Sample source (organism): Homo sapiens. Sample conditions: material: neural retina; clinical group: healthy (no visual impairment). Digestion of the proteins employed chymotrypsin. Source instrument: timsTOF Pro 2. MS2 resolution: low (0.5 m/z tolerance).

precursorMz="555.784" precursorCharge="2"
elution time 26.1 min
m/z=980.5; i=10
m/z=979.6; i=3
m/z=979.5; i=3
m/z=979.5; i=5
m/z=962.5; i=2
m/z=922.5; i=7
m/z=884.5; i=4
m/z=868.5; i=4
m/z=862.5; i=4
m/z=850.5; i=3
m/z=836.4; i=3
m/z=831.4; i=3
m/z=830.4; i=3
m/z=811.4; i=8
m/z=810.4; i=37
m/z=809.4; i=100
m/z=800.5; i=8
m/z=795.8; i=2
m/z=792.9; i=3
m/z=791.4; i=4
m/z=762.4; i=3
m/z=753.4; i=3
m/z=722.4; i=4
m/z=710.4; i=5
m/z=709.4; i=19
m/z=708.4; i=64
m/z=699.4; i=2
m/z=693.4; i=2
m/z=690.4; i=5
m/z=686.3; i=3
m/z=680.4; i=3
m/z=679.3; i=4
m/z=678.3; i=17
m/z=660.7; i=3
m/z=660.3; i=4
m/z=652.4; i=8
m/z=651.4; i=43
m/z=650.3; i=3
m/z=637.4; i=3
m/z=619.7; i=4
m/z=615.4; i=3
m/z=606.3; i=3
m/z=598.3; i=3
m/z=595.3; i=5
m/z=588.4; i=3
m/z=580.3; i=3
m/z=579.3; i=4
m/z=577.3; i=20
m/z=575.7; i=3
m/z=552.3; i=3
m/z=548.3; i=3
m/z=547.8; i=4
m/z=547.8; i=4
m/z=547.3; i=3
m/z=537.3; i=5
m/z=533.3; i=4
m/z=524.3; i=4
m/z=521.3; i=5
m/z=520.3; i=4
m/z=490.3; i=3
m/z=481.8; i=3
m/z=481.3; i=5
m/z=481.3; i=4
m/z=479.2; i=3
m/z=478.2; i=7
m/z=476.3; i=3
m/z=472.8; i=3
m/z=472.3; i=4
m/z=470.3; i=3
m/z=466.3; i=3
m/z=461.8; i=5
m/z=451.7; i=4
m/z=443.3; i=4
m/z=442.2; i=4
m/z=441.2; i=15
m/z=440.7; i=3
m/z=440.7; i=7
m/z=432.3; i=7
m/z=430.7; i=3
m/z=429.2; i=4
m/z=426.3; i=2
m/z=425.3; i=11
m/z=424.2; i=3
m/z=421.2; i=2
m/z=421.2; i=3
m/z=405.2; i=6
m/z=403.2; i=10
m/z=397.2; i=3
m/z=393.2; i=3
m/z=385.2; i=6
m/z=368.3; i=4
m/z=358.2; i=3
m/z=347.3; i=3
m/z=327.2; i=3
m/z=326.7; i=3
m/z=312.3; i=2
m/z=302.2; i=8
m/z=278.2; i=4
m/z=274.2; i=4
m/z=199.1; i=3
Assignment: MGITGPEGHVL, probability 0.99
Elemental formula: C48H79N13O15S
Theoretical neutral mass: 1109.5539 Da
Share of listed intensity explained: 49%
Cleavages seen: 6 of 10
From protein: Dihydropyrimidinase-related protein 3 (DPYSL3, Q14195)
Species: Homo sapiens
Measured neutral mass: 1109.553 Da
Order not fixed by the main ion series: M1-G2, P6-E7, H9-L11
Fragment matches: y8 at 809.4 | y7 at 708.4 | y6 at 651.4 | y8 M+1 at 810.4 | y7 M+1 at 709.4 | y4 at 425.3 | b4 at 403.2 | y6 M+1 at 652.4 | b3 at 302.2 | y9 at 922.5 | b4-H2O at 385.2 | y7-H2O at 690.4 | y3 at 368.3 | a3 at 274.2 | y8-H2O at 791.4 | b9-H2O at 862.5 | b7 at 686.3 | y4 M+1 at 426.3